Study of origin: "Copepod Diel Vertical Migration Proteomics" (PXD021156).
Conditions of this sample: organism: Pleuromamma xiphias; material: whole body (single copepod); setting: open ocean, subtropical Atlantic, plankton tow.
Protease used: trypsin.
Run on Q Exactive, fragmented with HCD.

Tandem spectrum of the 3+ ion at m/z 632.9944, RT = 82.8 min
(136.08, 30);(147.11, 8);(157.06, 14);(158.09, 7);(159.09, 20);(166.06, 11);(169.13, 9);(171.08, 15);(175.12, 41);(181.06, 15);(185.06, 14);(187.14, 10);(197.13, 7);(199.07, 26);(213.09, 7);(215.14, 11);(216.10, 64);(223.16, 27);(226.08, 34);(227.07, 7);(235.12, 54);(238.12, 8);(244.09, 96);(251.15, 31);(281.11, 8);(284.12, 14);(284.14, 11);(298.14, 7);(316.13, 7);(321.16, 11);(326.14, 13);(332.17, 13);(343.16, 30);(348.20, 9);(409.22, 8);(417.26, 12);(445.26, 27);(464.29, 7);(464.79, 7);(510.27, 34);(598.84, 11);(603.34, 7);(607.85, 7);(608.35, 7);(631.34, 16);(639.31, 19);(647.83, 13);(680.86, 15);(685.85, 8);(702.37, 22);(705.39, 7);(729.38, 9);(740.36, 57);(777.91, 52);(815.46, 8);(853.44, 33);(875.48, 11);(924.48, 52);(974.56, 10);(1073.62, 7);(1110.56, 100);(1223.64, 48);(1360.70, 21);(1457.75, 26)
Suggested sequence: NEVPPHLWAITETAYR
ID confidence: near certain
PTMs: none
Calculated monoisotopic mass: 1895.9530 Da
Precursor mass error: +4.4 ppm
Bond coverage: 13 of 15
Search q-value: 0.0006
Labelled peaks:
y1	175.12
y3	409.22
y4	510.27
y5	639.31
y6	740.36
y7	853.44
y8	924.48
y9	1110.56
y10	1223.64
y11	1360.70
y11 2+	680.86
y12	1457.75
y12 2+	729.38
y13 2+	777.91
b2	244.09
b3	343.16
y1-NH3	158.09
y2-NH3	321.16
b2-H2O	226.08
b2-NH3	227.07
b3-NH3	326.14
b12-NH3 2+	685.85
a2	216.10
internal VP-CO	169.13
internal IT-CO	187.14
internal VP	197.13
internal IT	215.14
internal HL-CO	223.16
internal PH	235.12
internal HL	251.15
internal PPH	332.17
internal PHL	348.20
internal PPHL	445.26
internal PPHLW	631.34
internal PPHLWA	702.37
Y immonium	136.08
W immonium	159.09